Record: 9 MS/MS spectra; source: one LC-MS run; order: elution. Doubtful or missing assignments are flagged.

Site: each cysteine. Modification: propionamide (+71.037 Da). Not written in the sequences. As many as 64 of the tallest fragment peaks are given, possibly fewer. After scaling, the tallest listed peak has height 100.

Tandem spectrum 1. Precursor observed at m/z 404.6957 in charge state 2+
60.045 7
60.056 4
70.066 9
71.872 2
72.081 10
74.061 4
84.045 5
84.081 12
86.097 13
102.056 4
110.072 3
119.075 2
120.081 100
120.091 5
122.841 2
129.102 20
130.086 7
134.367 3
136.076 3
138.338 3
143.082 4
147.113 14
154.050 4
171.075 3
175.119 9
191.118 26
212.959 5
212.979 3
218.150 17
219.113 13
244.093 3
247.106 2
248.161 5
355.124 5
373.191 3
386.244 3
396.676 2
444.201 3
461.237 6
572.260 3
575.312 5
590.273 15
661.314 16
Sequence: FAEQDAK 99%
Molecular formula: C35H53N9O13
Stretches of unproven order: Q4-D5
Peak assignments: 84.045 -> E-18 immonium, 84.081 -> K-17 immonium, 102.056 -> E immonium, 120.081 -> F immonium, 129.102 -> y1-18, 130.086 -> y1-17, 147.113 -> y1, 191.118 -> a2, 218.150 -> y2, 219.113 -> b2, 244.093 -> internal QD, 461.237 -> y4, 590.273 -> y5, 661.314 -> y6

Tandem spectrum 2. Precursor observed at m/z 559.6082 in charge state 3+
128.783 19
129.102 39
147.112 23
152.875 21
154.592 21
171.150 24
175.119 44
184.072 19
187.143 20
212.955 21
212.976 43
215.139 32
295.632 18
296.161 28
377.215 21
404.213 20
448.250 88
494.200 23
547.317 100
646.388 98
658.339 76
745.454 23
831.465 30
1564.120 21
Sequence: VQGSDSNDEVVVATTR 90%
Molecular formula: C67H113N21O29
Stretches of unproven order: V1-E9
Peak assignments: 175.119 -> y1, 377.215 -> y3, 448.250 -> y4, 547.317 -> y5, 646.388 -> y6, 745.454 -> y7

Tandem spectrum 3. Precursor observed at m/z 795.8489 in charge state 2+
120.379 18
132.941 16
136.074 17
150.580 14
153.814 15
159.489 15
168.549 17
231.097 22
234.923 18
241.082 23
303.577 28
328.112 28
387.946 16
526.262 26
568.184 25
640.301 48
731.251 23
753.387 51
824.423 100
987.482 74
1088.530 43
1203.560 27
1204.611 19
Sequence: DEMDLYKRMM(+15.99)DK 35% or DEMDLYKRM(+15.99)MDK 20%
The doubt is over which residue is modified.
Peak assignments for the leading candidate: 136.074 -> Y immonium, 824.423 -> y6, 987.482 -> y7

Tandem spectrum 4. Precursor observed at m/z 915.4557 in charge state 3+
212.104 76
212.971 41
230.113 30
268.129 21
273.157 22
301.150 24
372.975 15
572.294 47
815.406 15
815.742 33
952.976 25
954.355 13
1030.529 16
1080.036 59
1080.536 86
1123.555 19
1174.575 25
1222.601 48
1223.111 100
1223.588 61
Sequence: GTAAPTSPTGPTTTSATTLDQSKPWNR 60%
Peak assignments: 212.104 -> b3-18, 230.113 -> b3, 273.157 -> a4, 301.150 -> b4, 572.294 -> y4, 1080.036 -> y20^2, 1080.536 -> y20^2 iso1, 1123.555 -> y21^2, 1222.601 -> y23^2, 1223.111 -> y23^2 iso1, 1223.588 -> b14-18

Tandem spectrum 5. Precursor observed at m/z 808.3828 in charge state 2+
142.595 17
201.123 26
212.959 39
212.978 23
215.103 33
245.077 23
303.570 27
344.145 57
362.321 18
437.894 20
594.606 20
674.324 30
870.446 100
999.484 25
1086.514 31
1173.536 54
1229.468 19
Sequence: VDEVSSEPVPESWR 99%
Molecular formula: C70H106N18O26
Stretches of unproven order: V1-D2, P8-V9, P10-R14
Peak assignments: 215.103 -> b2, 245.077 -> internal DE, 344.145 -> b3, 674.324 -> y5, 870.446 -> y7, 999.484 -> y8, 1086.514 -> y9, 1173.536 -> y10

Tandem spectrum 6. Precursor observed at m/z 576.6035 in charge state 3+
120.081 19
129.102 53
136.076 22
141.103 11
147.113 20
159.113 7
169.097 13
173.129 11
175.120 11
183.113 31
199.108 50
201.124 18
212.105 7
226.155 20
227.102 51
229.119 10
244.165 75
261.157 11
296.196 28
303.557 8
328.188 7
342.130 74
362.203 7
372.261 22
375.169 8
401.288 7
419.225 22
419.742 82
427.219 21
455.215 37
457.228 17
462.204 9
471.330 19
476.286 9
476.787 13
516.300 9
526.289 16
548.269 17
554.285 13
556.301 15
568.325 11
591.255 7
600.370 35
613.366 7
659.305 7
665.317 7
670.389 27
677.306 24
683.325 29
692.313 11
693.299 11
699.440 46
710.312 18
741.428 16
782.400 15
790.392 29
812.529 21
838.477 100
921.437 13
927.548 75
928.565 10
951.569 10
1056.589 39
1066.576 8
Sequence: NPYSFTPMLEEGTGGK 99%
Molecular formula: C76H114N18O26S
Stretches of unproven order: N1-P2, F5-T6
Peak assignments: 120.081 -> F immonium, 129.102 -> y1-18, 136.076 -> Y immonium, 147.113 -> y1, 212.105 -> b2, 261.157 -> y3, 362.203 -> y4, 375.169 -> b3, 419.225 -> y5, 462.204 -> b4, 548.269 -> y6, 591.255 -> b5-18, 659.305 -> y7-18, 677.306 -> y7, 692.313 -> b6-18, 693.299 -> b6-17, 710.312 -> b6, 790.392 -> y8, 921.437 -> y9
Probably co-isolated: VTLPAGPDILR, 2+, precursor 576.34. Ions: 175.120 -> y1, 201.124 -> b2, 401.288 -> y3, 613.366 -> y5, 670.389 -> y6, 741.428 -> y7, 838.477 -> y8, 951.569 -> y9

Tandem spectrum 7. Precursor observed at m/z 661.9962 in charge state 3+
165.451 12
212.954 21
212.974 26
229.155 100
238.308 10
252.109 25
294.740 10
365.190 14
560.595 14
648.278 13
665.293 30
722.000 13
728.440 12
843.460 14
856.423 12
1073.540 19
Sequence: GGHINDAFVTEDERLTPL 90%
Molecular formula: C86H134N24O30
Stretches of unproven order: G1-H3, N5-A7, F8-V9, T10-E11, E13-T16, P17-L18
Peak assignments: 229.155 -> y2, 252.109 -> b3, 365.190 -> b4, 648.278 -> b7-17, 665.293 -> b7, 728.440 -> y6, 843.460 -> y7, 1073.540 -> y9

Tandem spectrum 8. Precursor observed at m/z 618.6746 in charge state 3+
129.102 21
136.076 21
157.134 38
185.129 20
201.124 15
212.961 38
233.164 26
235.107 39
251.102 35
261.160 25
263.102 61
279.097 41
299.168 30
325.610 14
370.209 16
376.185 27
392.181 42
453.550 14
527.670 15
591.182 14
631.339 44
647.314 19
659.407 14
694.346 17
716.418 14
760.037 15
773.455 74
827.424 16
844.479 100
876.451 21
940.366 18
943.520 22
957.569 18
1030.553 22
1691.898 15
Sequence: ALNALNNLSVNVENQIK 90%
Molecular formula: C79H136N24O27
Stretches of unproven order: A1-L2, L5-L8, V10-V12, E13-K17
Peak assignments: 129.102 -> y1-18, 157.134 -> a2, 185.129 -> b2, 299.168 -> b3, 370.209 -> b4, 631.339 -> y5, 694.346 -> b7-17, 827.424 -> y7-17, 943.520 -> y8, 1030.553 -> y9

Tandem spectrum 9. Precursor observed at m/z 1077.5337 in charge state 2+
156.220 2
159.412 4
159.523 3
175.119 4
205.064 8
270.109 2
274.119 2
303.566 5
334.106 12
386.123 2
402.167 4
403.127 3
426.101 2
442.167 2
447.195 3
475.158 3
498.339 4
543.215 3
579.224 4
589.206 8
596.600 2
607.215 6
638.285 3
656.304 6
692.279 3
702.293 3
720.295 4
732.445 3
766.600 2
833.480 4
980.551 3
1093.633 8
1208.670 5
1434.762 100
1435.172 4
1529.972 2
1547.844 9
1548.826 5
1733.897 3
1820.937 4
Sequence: M(+15.99)GESWIPEDLFTFSPLLR 99%
Molecular formula: C100H148N22O29S
Stretches of unproven order: M1-G2, P7-E8, F13-S14, P15-L17
Peak assignments: 175.119 -> y1, 205.064 -> b2, 270.109 -> b3-64, 274.119 -> internal SW, 334.106 -> b3, 403.127 -> b4-18, 498.339 -> y4, 543.215 -> b5-64, 579.224 -> a5, 589.206 -> b5-18, 607.215 -> b5, 656.304 -> b6-64, 702.293 -> b6-18, 720.295 -> b6, 732.445 -> y6, 833.480 -> y7, 980.551 -> y8, 1093.633 -> y9, 1208.670 -> y10, 1434.762 -> y12, 1547.844 -> y13, 1733.897 -> y14, 1820.937 -> y15

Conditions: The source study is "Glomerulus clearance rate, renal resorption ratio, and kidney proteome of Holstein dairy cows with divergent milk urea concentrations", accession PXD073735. The sample was taken from Bos taurus. Sample details: strain: German Holstein; material: kidney cortex and medulla; medium: total mixed ration, 15% crude protein. The enzyme used for digestion was trypsin. The peptides were measured on Q Exactive HF.